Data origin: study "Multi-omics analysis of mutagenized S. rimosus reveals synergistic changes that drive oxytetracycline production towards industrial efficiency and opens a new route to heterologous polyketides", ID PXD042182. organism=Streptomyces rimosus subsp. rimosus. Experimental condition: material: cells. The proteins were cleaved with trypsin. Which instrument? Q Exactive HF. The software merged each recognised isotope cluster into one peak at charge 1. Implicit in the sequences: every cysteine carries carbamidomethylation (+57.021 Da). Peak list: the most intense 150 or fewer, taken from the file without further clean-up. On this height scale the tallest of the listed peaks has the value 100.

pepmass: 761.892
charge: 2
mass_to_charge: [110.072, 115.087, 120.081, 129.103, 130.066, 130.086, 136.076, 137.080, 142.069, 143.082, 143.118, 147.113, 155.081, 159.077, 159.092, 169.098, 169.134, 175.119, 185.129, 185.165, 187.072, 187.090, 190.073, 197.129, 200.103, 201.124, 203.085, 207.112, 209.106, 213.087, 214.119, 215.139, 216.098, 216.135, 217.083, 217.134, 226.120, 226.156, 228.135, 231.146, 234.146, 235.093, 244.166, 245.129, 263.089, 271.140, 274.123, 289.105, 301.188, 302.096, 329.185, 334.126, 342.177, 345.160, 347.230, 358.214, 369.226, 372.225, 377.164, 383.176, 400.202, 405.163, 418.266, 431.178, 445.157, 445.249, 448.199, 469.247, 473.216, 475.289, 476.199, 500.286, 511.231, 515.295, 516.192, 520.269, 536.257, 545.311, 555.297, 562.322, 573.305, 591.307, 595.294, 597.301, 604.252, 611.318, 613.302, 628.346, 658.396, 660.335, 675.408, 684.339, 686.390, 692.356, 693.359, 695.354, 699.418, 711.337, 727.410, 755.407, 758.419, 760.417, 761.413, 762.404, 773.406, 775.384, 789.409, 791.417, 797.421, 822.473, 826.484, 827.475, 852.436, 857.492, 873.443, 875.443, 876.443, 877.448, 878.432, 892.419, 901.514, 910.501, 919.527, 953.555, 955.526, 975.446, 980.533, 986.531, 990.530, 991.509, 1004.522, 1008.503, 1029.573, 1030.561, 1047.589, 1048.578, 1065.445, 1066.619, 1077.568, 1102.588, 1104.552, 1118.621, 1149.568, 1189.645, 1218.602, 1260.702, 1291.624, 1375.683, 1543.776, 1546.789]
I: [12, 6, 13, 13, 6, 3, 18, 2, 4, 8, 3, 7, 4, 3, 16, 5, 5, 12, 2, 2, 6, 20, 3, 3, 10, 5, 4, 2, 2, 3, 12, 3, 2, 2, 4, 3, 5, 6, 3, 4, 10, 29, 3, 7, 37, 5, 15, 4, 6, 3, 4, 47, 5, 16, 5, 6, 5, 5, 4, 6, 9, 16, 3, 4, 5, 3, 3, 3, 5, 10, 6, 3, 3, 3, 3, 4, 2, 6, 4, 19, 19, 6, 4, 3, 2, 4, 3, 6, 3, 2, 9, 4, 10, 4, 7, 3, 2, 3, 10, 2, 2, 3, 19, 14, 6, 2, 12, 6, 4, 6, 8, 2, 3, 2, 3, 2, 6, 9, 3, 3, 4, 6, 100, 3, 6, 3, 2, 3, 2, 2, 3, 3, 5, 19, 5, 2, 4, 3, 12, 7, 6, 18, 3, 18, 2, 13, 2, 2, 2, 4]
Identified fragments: y1 at 147.113; y2 at 234.146; y3 at 347.230; y4 at 418.266; y5 at 475.289; y6 at 562.322; y7 at 675.408; y8 at 822.473; y9 at 919.527; y10 at 1047.589; y11 at 1118.621; y13 at 1260.702; b2 at 263.089; b3 at 334.126; b4 at 405.163; b5 at 476.199; y1-H2O at 129.103; y1-NH3 at 130.086; y2-H2O at 216.135; y9-H2O at 901.514; y10-H2O at 1029.573; y10-NH3 at 1030.561; y10-H2O^2+ at 515.295; a2 at 235.093; AA-CO internal at 115.087; AA internal at 143.082; AI internal at 185.129; AQ internal at 200.103; LS internal at 201.124; MA internal at 203.085; AAA internal at 214.119; SGA internal at 216.098; PF-CO internal at 217.134; QP internal at 226.120; PF internal at 245.129; AAQ internal at 271.140; MAA internal at 274.123; LSGA internal at 329.185; AAAQ internal at 342.177; MAAA internal at 345.160; PFL internal at 358.214; PFLSGA internal at 573.305; F immonium at 120.081
Best hit: MMAAAQPFLSGAISK
Match confidence: secure
PTMs: none; Calculated monoisotopic mass: 1521.7684 Da; Order not fixed by the main ion series: none